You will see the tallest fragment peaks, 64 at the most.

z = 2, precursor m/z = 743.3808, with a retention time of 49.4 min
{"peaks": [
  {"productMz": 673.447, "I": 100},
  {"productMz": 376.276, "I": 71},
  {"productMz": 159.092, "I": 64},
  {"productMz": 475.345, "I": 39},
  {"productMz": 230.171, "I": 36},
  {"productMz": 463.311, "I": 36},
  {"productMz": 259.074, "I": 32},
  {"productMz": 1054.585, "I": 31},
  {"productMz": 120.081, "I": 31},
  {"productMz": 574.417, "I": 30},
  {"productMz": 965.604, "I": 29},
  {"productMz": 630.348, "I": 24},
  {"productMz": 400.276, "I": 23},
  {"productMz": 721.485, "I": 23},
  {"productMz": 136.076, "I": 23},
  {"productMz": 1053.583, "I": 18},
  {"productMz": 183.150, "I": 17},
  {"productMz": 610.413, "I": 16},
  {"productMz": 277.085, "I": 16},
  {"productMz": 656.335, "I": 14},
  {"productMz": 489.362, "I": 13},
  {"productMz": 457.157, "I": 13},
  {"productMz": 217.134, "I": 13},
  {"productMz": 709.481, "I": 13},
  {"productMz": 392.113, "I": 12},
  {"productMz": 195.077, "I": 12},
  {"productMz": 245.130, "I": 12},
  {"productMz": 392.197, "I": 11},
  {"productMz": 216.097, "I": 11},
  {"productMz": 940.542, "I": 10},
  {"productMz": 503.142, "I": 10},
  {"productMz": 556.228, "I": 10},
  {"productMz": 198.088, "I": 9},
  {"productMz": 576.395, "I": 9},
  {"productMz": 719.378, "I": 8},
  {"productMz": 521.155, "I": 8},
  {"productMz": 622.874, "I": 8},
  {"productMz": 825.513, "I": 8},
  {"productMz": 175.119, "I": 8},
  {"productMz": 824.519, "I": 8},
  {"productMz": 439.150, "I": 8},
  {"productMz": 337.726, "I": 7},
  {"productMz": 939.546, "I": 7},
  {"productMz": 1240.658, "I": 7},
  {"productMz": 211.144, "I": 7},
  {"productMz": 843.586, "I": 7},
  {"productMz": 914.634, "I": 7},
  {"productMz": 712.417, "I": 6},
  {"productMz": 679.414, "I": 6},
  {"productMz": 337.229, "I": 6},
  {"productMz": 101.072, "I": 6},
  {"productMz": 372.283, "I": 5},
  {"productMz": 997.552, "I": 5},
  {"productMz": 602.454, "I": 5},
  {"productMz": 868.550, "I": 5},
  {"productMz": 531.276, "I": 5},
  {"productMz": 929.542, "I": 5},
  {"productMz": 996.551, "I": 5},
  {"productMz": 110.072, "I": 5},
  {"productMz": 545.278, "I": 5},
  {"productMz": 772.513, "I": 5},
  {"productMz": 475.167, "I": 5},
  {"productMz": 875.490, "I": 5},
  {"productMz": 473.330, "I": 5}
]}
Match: [Acetyl]-SM[Oxidation]EDPFFVVK[TMT6plex] [0.98]
Formula: C66[13C]4H105N12[15N]O20S
Theoretical neutral mass: 1484.7424 Da
Precursor mass error: +3.1 ppm
Backbone bonds with an ion: 7 of 9
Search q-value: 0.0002
Taxon: Rattus norvegicus
Fragment ions: 376.28 is y1 +K[TMT6plex], 475.35 is y2 +V, 574.42 is y3 +V, 721.49 is y4 +F, 868.55 is y5 +F, 965.60 is y6 +P, 277.09 is b2 +[Acetyl]-SM[Oxidation], 521.16 is b4 +ED, 259.07 is b2-H2O, 457.16 is b4-CH4SO, 503.14 is b4-H2O, 392.11 is internal-M[Oxidation]ED, 392.20 is internal-PFF, 120.08 is immonium F, 230.17 is cleaved tag

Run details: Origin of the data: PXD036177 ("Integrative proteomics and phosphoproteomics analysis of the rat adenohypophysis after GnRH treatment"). Sampled organism(s): Rattus norvegicus. Sample conditions: material: adenohypophysis; multiplexed conditions: negative control and GnRH (gonadorelin) treated. Digest: trypsin. Which instrument and fragmentation? Q Exactive HF and HCD.